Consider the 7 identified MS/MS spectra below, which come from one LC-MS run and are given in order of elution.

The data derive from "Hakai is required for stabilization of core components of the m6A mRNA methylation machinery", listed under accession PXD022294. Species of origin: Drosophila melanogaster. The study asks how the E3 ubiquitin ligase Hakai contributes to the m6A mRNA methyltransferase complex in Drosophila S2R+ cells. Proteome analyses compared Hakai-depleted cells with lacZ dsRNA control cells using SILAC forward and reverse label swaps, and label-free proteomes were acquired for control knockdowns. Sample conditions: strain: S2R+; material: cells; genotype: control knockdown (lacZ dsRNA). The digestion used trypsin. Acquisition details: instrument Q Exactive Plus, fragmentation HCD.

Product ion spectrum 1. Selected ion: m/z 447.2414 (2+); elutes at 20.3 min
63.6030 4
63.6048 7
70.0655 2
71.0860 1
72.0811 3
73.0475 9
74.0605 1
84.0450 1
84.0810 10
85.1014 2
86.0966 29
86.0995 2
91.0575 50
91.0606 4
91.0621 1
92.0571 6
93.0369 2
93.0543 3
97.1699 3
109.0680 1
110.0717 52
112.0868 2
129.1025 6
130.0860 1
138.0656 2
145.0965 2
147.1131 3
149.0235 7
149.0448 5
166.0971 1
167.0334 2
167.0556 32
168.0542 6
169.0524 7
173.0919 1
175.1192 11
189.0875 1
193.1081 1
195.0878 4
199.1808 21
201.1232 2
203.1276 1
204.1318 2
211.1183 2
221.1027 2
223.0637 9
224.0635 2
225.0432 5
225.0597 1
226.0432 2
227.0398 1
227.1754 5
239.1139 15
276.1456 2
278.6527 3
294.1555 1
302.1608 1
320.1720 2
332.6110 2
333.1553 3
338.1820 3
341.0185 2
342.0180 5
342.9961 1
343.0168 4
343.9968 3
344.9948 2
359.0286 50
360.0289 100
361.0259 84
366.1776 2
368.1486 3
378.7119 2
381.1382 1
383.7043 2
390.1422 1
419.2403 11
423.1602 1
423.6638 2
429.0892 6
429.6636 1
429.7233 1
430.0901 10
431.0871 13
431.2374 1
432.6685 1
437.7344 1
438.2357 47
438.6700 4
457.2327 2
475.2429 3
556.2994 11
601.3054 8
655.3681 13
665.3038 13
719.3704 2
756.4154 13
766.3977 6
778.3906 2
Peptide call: HTVHPFR 99%
Molecular formula: C41H60N14O9
Theoretical neutral mass: 892.4668 Da
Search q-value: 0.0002
Neutral mass: 892.468 Da
Assigned peaks: y(1) +R (175.1192); y(3) +PF (419.2403); y(4) +H (556.2994); y(4)++ (278.6527); y(5) +V (655.3681); y(6) +T (756.4154); y(6)++ (378.7119); b(2) +HT (239.1139); b(3) +V (338.1820); b(4) +H (475.2429); b(2)-H2O (221.1027); b(3)-H2O (320.1720); b(4)-H2O (457.2327); a(2) (211.1183); p-H2O++ (438.2357); immonium P (70.0655); immonium V (72.0811); immonium T (74.0605); immonium H (110.0717); immonium R-NH3 (112.0868)

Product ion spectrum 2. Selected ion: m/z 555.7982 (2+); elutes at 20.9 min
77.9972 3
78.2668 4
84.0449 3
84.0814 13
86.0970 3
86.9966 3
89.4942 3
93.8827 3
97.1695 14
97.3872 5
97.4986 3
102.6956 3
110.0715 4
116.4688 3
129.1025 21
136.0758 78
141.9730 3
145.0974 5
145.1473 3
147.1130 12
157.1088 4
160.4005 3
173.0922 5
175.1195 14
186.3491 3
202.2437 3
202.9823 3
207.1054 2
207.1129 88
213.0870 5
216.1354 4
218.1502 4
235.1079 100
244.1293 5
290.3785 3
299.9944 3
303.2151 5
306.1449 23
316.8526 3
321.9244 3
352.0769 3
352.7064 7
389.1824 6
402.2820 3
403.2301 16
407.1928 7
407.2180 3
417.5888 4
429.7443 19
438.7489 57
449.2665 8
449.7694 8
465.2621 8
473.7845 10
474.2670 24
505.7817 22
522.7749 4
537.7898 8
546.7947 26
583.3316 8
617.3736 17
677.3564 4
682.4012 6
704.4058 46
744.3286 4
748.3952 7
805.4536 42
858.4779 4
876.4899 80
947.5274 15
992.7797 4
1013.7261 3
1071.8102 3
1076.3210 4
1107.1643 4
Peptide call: YAATSTNVRK 99%
Molecular formula: C47H79N15O16
Theoretical neutral mass: 1109.5829 Da
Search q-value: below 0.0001
Neutral mass: 1109.582 Da
Assigned peaks: y(1) +K (147.1130); y(2) +R (303.2151); y(3) +V (402.2820); y(5) +TN (617.3736); y(6) +S (704.4058); y(6)++ (352.7064); y(7) +T (805.4536); y(7)++ (403.2301); y(8) +A (876.4899); y(8)++ (438.7489); y(9) +A (947.5274); y(9)++ (474.2670); b(2) +YA (235.1079); b(3) +A (306.1449); b(4) +T (407.1928); y(1)-H2O (129.1025); y(8)-H2O (858.4779); y(8)-H2O++ (429.7443); y(9)-H2O++ (465.2621); b(4)-H2O (389.1824); a(2) (207.1129); p-H2O++ (546.7947); AT-CO internal (145.0974); AT internal (173.0922); AAT internal (244.1293); immonium K-NH3 (84.0814); immonium Y (136.0758)

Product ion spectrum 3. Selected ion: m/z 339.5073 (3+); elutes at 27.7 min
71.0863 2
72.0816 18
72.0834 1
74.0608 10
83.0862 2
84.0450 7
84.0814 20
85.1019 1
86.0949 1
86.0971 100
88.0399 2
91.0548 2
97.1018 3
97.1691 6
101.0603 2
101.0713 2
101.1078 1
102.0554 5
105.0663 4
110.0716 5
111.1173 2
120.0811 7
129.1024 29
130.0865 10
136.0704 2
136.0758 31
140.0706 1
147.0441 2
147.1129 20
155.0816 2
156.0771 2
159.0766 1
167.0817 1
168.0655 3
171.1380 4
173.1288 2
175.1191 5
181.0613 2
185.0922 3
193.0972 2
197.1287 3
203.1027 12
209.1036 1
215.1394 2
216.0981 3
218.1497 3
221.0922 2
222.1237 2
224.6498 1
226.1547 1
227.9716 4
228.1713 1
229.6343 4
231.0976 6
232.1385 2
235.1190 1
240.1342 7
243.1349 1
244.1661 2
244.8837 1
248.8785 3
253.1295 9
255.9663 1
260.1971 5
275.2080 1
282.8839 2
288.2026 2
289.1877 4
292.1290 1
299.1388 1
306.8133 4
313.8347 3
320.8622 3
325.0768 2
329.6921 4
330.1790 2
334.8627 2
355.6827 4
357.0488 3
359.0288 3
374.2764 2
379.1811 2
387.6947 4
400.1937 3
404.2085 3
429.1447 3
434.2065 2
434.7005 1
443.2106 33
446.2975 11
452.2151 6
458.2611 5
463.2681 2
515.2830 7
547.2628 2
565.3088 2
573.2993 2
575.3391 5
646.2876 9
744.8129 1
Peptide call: IEKC(nem)EAAK 99%
Molecular formula: C43H73N11O15S
Theoretical neutral mass: 1015.5008 Da
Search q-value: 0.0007
Neutral mass: 1015.500 Da
Assigned peaks: y(1) +K (147.1129); y(1)++ (74.0608); y(2) +A (218.1497); y(3) +A (289.1877); y(5) +C(nem)E (646.2876); y(6)++ +K (387.6947); y(7)++ +E (452.2151); b(2) +IE (243.1349); b(6)++ (400.1937); y(1)-H2O (129.1024); y(1)-NH3 (130.0865); y(6)-NH3++ (379.1811); y(7)-H2O++ (443.2106); a(2) (215.1394); C(nem)EA internal (429.1447); immonium E-H2O (84.0450); immonium K-NH3 (84.0814); immonium L/I (86.0971); immonium K (101.1078); immonium E (102.0554)

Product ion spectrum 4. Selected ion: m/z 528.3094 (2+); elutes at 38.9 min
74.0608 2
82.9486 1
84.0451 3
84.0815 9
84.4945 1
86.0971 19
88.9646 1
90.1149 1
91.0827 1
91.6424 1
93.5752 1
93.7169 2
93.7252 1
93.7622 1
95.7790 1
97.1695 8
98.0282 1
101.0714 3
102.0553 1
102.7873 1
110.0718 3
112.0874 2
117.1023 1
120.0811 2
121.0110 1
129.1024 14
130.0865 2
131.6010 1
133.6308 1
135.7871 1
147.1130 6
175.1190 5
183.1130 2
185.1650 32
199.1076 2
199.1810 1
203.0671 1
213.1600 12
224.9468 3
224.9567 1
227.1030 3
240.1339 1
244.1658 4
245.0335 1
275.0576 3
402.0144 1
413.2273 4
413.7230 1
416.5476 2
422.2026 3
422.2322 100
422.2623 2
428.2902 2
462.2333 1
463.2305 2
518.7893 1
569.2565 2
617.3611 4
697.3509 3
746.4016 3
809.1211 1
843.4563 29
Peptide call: LVPEDVQKK 85%; alternatively other 15%
Molecular formula: C47H82N12O15
Theoretical neutral mass: 1054.6023 Da
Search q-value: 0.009
Neutral mass: 1054.604 Da
Assigned peaks: y(1) +K (147.1130); y(5) (617.3611); y(6) +E (746.4016); y(7) +P (843.4563); y(7)++ (422.2322); b(2) +LV (213.1600); y(1)-H2O (129.1024); y(1)-NH3 (130.0865); y(7)-H2O++ (413.2273); y(7)-NH3++ (413.7230); a(2) (185.1650); PE-CO internal (199.1076); PE internal (227.1030); PEDVQ internal (569.2565); PEDVQK internal (697.3509); immonium E-H2O (84.0451); immonium K-NH3 (84.0815); immonium L/I (86.0971); immonium Q (101.0714); immonium E (102.0553)

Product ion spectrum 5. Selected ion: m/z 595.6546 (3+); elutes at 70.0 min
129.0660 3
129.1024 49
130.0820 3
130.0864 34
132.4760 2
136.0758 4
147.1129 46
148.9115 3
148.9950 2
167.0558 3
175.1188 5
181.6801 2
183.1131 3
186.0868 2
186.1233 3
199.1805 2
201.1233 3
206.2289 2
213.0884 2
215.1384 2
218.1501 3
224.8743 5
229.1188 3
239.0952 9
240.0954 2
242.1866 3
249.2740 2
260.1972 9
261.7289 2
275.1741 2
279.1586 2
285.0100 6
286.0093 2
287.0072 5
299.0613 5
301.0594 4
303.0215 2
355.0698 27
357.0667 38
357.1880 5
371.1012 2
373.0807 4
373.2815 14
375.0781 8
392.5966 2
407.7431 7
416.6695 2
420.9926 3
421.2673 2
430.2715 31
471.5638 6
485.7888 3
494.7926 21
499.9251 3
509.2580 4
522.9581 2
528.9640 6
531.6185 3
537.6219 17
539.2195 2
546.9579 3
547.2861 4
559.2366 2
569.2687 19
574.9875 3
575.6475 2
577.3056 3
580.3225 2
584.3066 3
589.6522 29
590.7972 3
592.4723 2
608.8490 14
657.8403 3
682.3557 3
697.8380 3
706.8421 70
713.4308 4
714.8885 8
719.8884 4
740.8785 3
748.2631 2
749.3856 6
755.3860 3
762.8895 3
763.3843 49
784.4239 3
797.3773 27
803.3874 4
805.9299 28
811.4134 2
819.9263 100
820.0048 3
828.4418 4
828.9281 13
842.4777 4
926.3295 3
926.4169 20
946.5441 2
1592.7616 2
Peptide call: AERPDIDEKRSDLLK 99%
Molecular formula: C75H129N23O27
Theoretical neutral mass: 1783.9428 Da
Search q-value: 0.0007
Neutral mass: 1783.942 Da
Assigned peaks: y(1) +K (147.1129); y(2) +L (260.1972); y(3) +L (373.2815); y(7)++ (430.2715); y(8)++ +E (494.7926); y(10)++ +ID (608.8490); y(12)++ +PD (714.8885); y(13)+++ +R (528.9640); b(3) +AER (357.1880); b(5) +PD (569.2687); b(6) +I (682.3557); b(7) +D (797.3773); b(8) +E (926.4169); b(12)++ (706.8421); b(13)++ +L (763.3843); b(14)++ +L (819.9263); y(1)-H2O (129.1024); y(1)-NH3 (130.0864); y(2)-H2O (242.1866); y(6)-H2O (713.4308); y(7)-H2O++ (421.2673); y(8)-H2O++ (485.7888); y(13)-NH3++ (784.4239); b(12)-H2O++ (697.8380); b(14)-NH3++ (811.4134); p-H2O+++ (589.6522); DI-CO internal (201.1233); PD internal (213.0884); DI internal (229.1188)

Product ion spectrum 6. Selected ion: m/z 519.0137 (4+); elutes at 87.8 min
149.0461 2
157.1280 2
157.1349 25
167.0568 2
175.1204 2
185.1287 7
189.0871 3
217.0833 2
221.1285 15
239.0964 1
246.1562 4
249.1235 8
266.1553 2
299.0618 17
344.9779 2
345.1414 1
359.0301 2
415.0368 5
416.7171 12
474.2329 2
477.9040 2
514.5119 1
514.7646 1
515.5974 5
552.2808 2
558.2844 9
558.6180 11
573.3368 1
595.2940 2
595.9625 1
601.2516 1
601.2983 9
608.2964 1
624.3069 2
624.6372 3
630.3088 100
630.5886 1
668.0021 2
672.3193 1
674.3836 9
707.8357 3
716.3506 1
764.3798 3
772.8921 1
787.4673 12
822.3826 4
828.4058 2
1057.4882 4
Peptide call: AISEQIAQERDTAEREAR 99%
Molecular formula: C83H141N29O33
Theoretical neutral mass: 2072.0247 Da
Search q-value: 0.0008
Neutral mass: 2072.026 Da
Assigned peaks: y(1) +R (175.1204); y(2) +A (246.1562); y(4)++ +RE (266.1553); y(7)++ +TAE (416.7171); y(8)++ +D (474.2329); y(9)++ +R (552.2808); y(12)++ +AQE (716.3506); y(12)+++ (477.9040); y(13)++ +I (772.8921); y(13)+++ (515.5974); y(14)+++ +Q (558.2844); y(15)+++ +E (601.2983); y(16)+++ +S (630.3088); y(17)+++ +I (668.0021); b(2) +AI (185.1287); y(11)-NH3++ (672.3193); y(12)-NH3++ (707.8357); y(13)-NH3++ (764.3798); y(14)-NH3++ (828.4058); a(2) (157.1349); p-H2O++++ (514.5119); SE-CO internal (189.0871); SE internal (217.0833); SEQ internal (345.1414); p-H2O++++ M+1 (514.7646); y(14)+++ M+1 (558.6180)

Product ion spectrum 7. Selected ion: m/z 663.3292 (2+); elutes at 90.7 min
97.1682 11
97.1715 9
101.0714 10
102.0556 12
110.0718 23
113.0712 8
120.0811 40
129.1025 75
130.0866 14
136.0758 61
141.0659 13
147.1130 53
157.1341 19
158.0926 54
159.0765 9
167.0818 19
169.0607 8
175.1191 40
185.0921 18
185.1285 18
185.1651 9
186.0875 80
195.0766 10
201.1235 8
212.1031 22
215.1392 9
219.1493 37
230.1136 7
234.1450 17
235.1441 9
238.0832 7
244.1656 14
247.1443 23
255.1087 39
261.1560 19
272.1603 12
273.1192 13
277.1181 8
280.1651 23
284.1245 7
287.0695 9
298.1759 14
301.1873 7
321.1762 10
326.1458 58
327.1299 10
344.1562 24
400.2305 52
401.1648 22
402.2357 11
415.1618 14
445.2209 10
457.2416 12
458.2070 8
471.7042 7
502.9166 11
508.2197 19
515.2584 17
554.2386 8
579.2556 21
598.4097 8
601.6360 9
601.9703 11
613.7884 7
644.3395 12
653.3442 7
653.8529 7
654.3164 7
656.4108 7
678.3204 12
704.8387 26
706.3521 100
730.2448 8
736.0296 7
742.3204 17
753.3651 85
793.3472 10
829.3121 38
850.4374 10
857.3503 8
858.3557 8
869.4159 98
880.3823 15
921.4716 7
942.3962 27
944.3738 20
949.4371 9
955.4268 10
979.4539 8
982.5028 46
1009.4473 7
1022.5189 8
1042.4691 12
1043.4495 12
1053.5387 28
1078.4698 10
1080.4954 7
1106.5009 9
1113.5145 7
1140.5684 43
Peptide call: NASAIYPNSGGFK 99%
Molecular formula: C59H88N16O19
Theoretical neutral mass: 1324.6412 Da
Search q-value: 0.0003
Neutral mass: 1324.644 Da
Assigned peaks: y(1) +K (147.1130); y(7) (706.3521); y(8) +Y (869.4159); y(9) +I (982.5028); y(10) +A (1053.5387); y(11) +S (1140.5684); b(2) +NA (186.0875); b(3) +S (273.1192); b(4) +A (344.1562); b(5) +I (457.2416); y(1)-H2O (129.1025); y(1)-NH3 (130.0866); b(2)-NH3 (169.0607); b(3)-H2O (255.1087); b(4)-H2O (326.1458); b(4)-NH3 (327.1299); a(2) (158.0926); ASA-H2O internal (212.1031); ASA internal (230.1136); SAI internal (272.1603); immonium F (120.0811); immonium Y (136.0758)